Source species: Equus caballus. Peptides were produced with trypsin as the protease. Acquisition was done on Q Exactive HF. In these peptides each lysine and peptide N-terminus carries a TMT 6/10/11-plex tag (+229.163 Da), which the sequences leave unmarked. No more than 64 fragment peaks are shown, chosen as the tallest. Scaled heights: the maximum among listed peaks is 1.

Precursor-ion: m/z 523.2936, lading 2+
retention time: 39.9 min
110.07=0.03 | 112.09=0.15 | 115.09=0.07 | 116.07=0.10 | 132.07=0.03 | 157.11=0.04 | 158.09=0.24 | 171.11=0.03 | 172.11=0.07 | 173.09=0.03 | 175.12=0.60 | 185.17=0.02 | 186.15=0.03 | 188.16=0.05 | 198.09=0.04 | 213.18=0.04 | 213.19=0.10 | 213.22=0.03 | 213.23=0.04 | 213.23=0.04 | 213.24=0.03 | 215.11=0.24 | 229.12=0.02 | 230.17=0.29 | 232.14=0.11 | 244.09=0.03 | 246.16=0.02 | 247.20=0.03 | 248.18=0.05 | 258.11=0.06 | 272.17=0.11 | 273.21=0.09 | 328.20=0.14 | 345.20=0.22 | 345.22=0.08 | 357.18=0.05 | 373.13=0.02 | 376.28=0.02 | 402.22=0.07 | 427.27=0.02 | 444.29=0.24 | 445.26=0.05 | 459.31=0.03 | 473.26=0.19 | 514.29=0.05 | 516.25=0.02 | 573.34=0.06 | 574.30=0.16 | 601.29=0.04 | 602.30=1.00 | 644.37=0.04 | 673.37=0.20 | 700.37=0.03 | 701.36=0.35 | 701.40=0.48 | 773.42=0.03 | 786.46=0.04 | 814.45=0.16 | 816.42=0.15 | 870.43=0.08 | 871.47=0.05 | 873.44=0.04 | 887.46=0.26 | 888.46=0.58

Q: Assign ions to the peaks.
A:
175.12 y1 +R
232.14 y2 +G
345.22 y3 +L
444.29 y4 +V
573.34 y5 +E
644.37 y6 +A
701.40 y7 +G
345.20 b1 +D
402.22 b2 +G
473.26 b3 +A
602.30 b4 +E
701.36 b5 +V
814.45 b6 +L
871.47 b7 +G
157.11 y1-H2O
158.09 y1-NH3
215.11 y2-NH3
328.20 y3-NH3
427.27 y4-NH3
445.26 a3
574.30 a4
673.37 a5
786.46 a6
514.29 parent-H2O^2
171.11 internal LG
229.12 internal EV
258.11 internal GAE
357.18 internal GAEV
112.09 imm. R-NH3
230.17 tag ion

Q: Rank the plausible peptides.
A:
- DGAEVLGR 99%